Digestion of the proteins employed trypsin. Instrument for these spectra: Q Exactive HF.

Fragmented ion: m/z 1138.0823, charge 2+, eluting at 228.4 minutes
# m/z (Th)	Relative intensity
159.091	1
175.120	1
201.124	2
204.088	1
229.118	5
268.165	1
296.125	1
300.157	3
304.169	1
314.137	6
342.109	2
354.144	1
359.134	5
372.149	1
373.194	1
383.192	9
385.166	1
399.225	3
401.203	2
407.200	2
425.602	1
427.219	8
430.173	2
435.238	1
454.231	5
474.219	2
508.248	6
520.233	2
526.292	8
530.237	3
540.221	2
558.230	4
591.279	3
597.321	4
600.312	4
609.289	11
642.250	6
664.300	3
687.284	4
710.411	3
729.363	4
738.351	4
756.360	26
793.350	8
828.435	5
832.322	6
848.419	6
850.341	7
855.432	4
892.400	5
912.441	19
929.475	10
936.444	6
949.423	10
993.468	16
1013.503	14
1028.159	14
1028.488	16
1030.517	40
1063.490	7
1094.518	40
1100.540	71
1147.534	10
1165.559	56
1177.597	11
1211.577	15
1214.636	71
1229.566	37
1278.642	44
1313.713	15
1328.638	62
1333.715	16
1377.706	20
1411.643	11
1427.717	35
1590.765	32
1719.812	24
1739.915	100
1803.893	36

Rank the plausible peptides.
DLATAPTDLVLATTVENDM[+15.9949]LR - 0.98

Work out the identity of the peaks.
- y1, 175.120
- y3, 435.238
- y5, 664.300
- y6, 793.350
- y8, 993.468
- y9, 1094.518
- y10, 1165.559
- y11, 1278.642
- y12, 1377.706
- y16, 1803.893
- b2, 229.118
- b3, 300.157
- b4, 401.203
- y5-CH4SO, 600.312
- y9-CH4SO, 1030.517
- y10-H2O, 1147.534
- y11-CH4SO, 1214.636
- y12-CH4SO, 1313.713
- y16-CH4SO, 1739.915
- y17-NH3 2+, 929.475
- b4-H2O, 383.192
- b5-H2O, 454.231
- a2, 201.124
- int(PTD-H2O), 296.125
- int(PTD), 314.137
- int(PTDL), 427.219

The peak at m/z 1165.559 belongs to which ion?
m/z 1165.559, ion y10, the last 10 residues (ATTVENDMLR), charge 1+.

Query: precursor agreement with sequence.
+3.8 ppm, based on a calculated m/z of 1138.0779.